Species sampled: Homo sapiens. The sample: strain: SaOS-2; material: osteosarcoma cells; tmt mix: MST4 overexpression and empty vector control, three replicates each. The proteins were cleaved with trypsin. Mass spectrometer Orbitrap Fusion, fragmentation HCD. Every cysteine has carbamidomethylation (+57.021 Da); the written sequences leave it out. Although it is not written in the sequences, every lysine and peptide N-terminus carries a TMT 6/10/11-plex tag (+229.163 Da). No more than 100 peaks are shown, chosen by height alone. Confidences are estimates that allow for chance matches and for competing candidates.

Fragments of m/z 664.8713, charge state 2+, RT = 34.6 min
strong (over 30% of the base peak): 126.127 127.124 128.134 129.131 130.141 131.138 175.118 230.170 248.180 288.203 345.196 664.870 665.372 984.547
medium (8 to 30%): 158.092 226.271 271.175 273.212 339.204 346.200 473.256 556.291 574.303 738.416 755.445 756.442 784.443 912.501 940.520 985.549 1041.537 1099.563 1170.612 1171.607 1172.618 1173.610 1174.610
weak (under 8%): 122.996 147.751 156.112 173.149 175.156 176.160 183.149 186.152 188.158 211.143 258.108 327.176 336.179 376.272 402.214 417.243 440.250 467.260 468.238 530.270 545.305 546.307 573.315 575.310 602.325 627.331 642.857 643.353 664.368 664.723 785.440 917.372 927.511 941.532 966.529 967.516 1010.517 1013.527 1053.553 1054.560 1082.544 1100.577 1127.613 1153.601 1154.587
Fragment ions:
mz,ion
175.12,y1
288.20,y2
417.24,y3
545.31,y4
755.45,y6
927.51,y8
984.55,y9
345.20,b1
402.21,b2
473.26,b3
574.30,b4
784.44,b6
912.50,b7
1041.54,b8
158.09,y1-NH3
271.18,y2-NH3
738.42,y6-NH3
966.53,y9-H2O
967.52,y9-NH3
556.29,b4-H2O
546.31,a4
756.44,a6
664.87,precursor++
183.15,internal PI-CO
211.14,internal PI
258.11,internal QE
339.20,internal PIQ
440.25,internal TPIQ
230.17,intact tag
126.13,reporter
127.12,reporter
128.13,reporter
129.13,reporter
130.14,reporter
131.14,reporter
346.20,b1 13C
575.31,b4 13C
665.37,precursor++ 13C
785.44,b6 13C
985.55,y9 13C
Peptide: N(deam)GATPIQELR (0.99)
Formula: C54[13C]4H98N15[15N]O19; Calculated mass: 1327.7299 Da; Explained intensity: 76%; Bond coverage: 8 of 9; Measured neutral mass: 1327.728 Da; Order taken from the database: P5-I6